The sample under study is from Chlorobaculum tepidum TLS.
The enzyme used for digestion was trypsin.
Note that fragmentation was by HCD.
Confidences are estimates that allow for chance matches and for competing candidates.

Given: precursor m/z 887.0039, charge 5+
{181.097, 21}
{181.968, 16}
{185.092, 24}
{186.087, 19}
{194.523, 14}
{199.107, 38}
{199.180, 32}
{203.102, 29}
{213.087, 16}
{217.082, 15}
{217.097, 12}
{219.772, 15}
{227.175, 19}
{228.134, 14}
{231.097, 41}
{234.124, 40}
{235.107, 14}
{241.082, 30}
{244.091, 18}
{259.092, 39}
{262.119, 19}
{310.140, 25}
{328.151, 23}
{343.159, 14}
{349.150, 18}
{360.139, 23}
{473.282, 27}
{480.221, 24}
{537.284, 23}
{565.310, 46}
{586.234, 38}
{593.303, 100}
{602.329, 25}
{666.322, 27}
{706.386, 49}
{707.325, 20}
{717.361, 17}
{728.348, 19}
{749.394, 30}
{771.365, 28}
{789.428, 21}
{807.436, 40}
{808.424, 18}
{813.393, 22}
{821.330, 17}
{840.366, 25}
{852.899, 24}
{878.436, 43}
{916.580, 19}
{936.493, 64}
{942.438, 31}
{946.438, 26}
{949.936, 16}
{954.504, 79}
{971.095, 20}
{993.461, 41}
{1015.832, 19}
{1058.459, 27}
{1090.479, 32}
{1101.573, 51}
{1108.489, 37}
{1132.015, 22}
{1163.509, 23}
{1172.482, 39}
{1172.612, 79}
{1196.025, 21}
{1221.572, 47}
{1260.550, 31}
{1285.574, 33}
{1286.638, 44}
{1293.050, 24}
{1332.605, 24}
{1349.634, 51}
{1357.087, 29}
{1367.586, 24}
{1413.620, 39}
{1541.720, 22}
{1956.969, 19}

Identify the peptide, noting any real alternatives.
{"IINDHITFFANFSPTEEEFSEEEYKQLDDEFESM(+15.99)RK": 0.99}

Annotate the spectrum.
181.097 int. PT-H2O
185.092 int. SP
186.087 int. AN
199.107 int. PT
199.180 a2
203.102 int. TE-CO
213.087 int. TE-H2O
217.082 int. SE
217.097 int. FS-H2O
227.175 b2
228.134 int. IN
231.097 int. TE
234.124 int. NF-CO
235.107 int. FS
241.082 int. EE-H2O
259.092 int. EE
262.119 int. NF
310.140 int. PTE-H2O
328.151 int. PTE
343.159 int. IND
349.150 int. NFS
360.139 int. TEE
473.282 y4-CH4SO
480.221 int. INDH
537.284 y4
565.310 a5
586.234 int. PTEEE
593.303 b5
602.329 y5-CH4SO
666.322 y5
706.386 b6
707.325 y11++
717.361 b12++
749.394 y6-CH4SO
771.365 y12++
789.428 b7-H2O
807.436 b7
813.393 y6
852.899 y13++
878.436 y7-CH4SO
936.493 b8-H2O
942.438 y7
954.504 b8
971.095 y23+++
993.461 y8-CH4SO
1101.573 b9
1108.489 y9-CH4SO
1163.509 y18++
1172.482 y9
1172.612 b10
1221.572 y10-CH4SO
1285.574 y10
1286.638 b11
1349.634 y11-CH4SO
1357.087 y21++
1413.620 y11
1541.720 y12

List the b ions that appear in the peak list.
b2, b5, b6, b7, b8, b9, b10, b11 and b12.

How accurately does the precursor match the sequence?
Calculated m/z: 887.0043; error: -0.4 ppm.

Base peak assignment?
m/z 593.303 is due to b5, that is, the first 5 residues (IINDH), charge 1+.

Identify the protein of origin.
DNA-directed RNA polymerase subunit alpha (rpoA, Q8KAJ8), residues 219 to 254.